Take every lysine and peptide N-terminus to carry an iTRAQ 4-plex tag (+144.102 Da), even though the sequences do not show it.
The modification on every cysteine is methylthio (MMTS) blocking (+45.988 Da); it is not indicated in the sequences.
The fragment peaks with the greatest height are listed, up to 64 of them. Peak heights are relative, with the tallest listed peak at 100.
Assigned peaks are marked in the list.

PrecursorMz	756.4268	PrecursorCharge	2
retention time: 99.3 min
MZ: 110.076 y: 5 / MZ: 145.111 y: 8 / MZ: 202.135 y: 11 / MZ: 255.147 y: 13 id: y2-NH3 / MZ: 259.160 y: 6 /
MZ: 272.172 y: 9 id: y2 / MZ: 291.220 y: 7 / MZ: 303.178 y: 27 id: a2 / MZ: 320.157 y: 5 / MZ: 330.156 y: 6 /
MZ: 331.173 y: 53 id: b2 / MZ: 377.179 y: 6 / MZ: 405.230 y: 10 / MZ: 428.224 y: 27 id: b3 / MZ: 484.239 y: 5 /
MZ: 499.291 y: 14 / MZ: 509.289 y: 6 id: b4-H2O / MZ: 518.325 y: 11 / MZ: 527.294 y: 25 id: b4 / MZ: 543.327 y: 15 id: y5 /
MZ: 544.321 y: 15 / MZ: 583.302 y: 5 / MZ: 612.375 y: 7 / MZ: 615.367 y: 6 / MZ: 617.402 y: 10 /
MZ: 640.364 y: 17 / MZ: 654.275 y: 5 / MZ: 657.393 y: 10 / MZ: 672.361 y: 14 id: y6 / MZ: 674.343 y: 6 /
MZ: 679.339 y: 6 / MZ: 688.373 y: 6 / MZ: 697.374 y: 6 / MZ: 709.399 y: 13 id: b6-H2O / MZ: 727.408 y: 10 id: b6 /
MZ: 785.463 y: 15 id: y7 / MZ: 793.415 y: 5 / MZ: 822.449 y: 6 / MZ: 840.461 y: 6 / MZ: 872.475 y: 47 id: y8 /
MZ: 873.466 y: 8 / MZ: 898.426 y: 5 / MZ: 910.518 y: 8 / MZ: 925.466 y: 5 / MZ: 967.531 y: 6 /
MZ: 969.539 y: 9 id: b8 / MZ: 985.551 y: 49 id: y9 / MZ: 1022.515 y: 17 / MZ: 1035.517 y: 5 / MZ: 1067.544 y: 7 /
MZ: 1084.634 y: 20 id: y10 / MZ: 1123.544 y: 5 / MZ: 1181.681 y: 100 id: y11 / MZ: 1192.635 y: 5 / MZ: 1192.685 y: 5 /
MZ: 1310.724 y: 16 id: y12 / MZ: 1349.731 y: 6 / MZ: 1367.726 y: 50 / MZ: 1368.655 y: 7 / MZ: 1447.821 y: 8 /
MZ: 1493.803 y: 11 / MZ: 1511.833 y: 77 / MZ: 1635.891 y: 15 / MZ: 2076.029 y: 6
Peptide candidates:
1. GEPVLSLETAVPR (0.99)
Mods: only the fixed ones | Calculated mass: 1510.8477 Da | Intensity explained: 50% | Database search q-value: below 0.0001 | Organism: Acidithiobacillus ferrooxidans | Order not shown by the fragments: T9-V11, P12-R13

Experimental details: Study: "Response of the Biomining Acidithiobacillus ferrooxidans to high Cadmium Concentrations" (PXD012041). Organism of origin: Acidithiobacillus ferrooxidans ATCC 53993. Conditions of this sample: strain: ATCC 53993; material: cells; itraq mix: control (114), adapted to 100 mM CdSO4 (115), 60 min shock in 75 mM CdSO4 (116). Digestion of the proteins employed trypsin. Measurements were performed with TripleTOF 5600 as the instrument.